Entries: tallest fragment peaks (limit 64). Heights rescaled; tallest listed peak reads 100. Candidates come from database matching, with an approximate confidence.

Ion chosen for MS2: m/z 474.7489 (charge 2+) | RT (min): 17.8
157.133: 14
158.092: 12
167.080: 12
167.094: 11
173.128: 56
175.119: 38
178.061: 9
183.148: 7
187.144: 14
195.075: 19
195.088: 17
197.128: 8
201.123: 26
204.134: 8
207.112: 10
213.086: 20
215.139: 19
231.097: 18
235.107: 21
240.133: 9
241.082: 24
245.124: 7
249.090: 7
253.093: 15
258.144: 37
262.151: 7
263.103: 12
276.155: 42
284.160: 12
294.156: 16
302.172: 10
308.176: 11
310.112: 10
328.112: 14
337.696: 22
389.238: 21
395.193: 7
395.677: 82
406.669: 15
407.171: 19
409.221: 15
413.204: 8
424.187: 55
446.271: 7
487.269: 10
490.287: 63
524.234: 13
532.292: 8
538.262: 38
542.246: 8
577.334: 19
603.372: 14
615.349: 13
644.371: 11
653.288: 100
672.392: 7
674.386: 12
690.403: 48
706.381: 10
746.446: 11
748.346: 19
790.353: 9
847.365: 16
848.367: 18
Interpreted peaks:
231.097 → a2
241.082 → b2-H2O
258.144 → y2-H2O
276.155 → y2
284.160 → internal-SLT-H2O
302.172 → internal-SLT
328.112 → b3-H2O
389.238 → y3
490.287 → y4
542.246 → b5-H2O
603.372 → y5
672.392 → y6-H2O
690.403 → y6
Top candidate: EESLTIEK [0.99]
Mods: none | Theoretical neutral mass: 947.4811 Da | Error: +2.2 ppm | Share of listed intensity explained: 25% | Bonds covered: 5 of 7 | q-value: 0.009

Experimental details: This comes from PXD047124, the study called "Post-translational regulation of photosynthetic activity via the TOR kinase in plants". Source species: Nicotiana benthamiana. Recorded for this sample: material: leaf; treatment: biotin labelling; time: 2 h; extract: streptavidin enrichment of biotinylated proteins. Proteins were subjected to digestion with trypsin. Tandem mass spectra were obtained on Q Exactive by means of HCD fragmentation.